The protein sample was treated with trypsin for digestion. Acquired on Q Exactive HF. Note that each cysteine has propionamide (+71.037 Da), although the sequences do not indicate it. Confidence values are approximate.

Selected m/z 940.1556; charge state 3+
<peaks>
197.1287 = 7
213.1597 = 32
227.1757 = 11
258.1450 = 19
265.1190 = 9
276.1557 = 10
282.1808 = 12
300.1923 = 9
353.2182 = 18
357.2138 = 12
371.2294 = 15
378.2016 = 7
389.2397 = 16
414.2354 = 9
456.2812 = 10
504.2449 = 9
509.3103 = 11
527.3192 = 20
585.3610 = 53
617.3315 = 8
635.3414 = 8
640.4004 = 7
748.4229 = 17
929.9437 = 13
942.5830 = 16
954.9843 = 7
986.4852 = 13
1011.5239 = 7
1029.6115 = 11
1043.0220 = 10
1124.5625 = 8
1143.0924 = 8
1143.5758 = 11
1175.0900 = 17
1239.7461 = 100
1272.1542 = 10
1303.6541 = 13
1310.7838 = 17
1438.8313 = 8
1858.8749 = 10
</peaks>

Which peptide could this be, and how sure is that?
#1 VISAVTYIISM[Oxidation]FEDDKELYPVIEK, 99%

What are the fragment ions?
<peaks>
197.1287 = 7 internal-PV
213.1597 = 32 b2
227.1757 = 11 ?
258.1450 = 19 y2-18
265.1190 = 9 internal-TY
276.1557 = 10 y2
282.1808 = 12 b3-18
300.1923 = 9 b3
353.2182 = 18 b4-18
357.2138 = 12 ?
371.2294 = 15 b4
378.2016 = 7 internal-TYI
389.2397 = 16 y3
414.2354 = 9 ?
456.2812 = 10 ?
504.2449 = 9 ?
509.3103 = 11 ?
527.3192 = 20 ?
585.3610 = 53 y5
617.3315 = 8 ?
635.3414 = 8 ?
640.4004 = 7 ?
748.4229 = 17 y6
929.9437 = 13 y15^2
942.5830 = 16 ?
954.9843 = 7 ?
986.4852 = 13 y16^2
1011.5239 = 7 ?
1029.6115 = 11 ?
1043.0220 = 10 y17^2
1124.5625 = 8 y18^2
1143.0924 = 8 ?
1143.5758 = 11 ?
1175.0900 = 17 y19^2
1239.7461 = 100 ?
1272.1542 = 10 b22^2
1303.6541 = 13 y22^2
1310.7838 = 17 ?
1438.8313 = 8 ?
1858.8749 = 10 y15
</peaks>
Probable co-eluting peptide: LLITGAAPISPPVLTFLR/2 at m/z 940.07, with b2 227.18, b7 640.40, y8 942.58, y9 1029.61, y11 1239.75, y12 1310.78